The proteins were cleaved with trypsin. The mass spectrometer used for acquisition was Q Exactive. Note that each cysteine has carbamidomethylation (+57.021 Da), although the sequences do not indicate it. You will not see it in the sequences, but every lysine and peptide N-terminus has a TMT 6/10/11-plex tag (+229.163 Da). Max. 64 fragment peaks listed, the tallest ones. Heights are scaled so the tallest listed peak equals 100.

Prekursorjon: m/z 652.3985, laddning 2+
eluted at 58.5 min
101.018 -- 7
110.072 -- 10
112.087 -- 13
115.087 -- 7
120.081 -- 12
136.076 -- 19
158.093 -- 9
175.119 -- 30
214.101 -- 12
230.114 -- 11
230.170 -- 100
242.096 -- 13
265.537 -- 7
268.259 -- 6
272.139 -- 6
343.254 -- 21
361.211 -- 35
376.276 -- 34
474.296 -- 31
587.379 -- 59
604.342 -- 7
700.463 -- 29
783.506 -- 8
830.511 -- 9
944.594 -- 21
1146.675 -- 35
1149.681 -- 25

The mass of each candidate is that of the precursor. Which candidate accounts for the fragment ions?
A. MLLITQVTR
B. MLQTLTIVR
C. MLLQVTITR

MLLITQVTR, labeled A.

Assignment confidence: secure, 99%
Peak labels:
- y1, 175.119
- y5, 604.342
- y7, 830.511
- b1, 361.211
- b2, 474.296
- b3, 587.379
- b4, 700.463
- y1-NH3, 158.093
- b5-H2O, 783.506
- imm(R-NH3), 112.087
- tag ion, 230.170